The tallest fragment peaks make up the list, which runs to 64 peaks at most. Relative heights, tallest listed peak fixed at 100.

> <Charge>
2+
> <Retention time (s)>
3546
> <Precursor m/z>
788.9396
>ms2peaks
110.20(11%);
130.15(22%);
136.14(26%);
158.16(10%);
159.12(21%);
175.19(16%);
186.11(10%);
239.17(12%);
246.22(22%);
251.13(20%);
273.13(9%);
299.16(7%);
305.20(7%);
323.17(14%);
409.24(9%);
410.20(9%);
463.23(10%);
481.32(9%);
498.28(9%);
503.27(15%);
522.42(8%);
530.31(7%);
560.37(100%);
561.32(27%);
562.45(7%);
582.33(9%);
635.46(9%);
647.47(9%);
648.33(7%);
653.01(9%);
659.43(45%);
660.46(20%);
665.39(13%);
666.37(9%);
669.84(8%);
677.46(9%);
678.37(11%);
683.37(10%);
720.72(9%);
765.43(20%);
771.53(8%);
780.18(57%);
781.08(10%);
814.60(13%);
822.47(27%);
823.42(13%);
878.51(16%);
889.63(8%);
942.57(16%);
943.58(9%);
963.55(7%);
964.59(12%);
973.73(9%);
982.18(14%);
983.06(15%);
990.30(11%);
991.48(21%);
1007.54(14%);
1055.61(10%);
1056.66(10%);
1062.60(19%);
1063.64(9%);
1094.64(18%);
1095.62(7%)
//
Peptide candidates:
- HTGLLLQHFGINAR 99%
Modified residues: none
Molecular formula: C71H113N23O18
Calculated mass: 1575.8634 Da
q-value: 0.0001
Precursor neutral mass: 1575.865 Da
Fragment ions:
y1-NH3 158.16
y1 175.19
b2 239.17
y2 246.22
b4 409.24
b5 522.42
y5 530.31
b6 635.46
y6-H2O 659.43
y6-H2O isotope 660.46
y12²⁺ 669.84
y6 677.46
y13²⁺ 720.72
precursor-H2O²⁺ 780.18
y7 814.60
y8 942.57
y8 isotope 943.58
y9 1055.61

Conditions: The proteins had been digested by trypsin. How were the spectra acquired? On Orbitrap Fusion, using HCD. MS2 resolution: low (0.5 m/z tolerance).